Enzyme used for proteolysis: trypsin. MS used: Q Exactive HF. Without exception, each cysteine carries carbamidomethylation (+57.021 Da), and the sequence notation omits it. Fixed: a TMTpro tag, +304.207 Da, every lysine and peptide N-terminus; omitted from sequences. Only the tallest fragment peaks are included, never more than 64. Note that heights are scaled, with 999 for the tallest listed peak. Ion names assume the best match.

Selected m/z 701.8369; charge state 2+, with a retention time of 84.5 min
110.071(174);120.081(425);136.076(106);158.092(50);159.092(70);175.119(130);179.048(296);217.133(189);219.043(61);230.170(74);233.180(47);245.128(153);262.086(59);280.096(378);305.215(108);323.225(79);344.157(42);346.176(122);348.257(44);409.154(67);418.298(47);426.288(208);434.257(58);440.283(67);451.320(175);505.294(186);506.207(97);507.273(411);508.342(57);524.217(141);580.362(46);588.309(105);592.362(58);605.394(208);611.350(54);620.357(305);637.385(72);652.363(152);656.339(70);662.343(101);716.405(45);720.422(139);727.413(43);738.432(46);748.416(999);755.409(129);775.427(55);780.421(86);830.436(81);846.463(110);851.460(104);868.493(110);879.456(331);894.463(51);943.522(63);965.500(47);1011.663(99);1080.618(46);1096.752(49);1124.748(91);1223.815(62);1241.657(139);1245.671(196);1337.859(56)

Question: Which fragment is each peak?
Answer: 179.048 = y1 +C, 280.096 = y2 +T, 524.217 = y4 +PF, 507.273 = b2 +SD, 620.357 = b3 +I, 748.416 = b4 +Q, 879.456 = b5 +M, 262.086 = y2-H2O, 409.154 = y3-H2O, 506.207 = y4-H2O, 592.362 = a3, 720.422 = a4, 851.460 = a5, 217.133 = PF-CO internal, 245.128 = PF internal, 346.176 = PFT internal, 120.081 = immonium F, 305.215 = tag ion

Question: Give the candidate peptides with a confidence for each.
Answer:
* SDIQMPFTC | 0.99

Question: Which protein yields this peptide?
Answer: CD166 antigen (Alcam, O35112), residues 212 to 220.

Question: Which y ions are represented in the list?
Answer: y1, y2 and y4.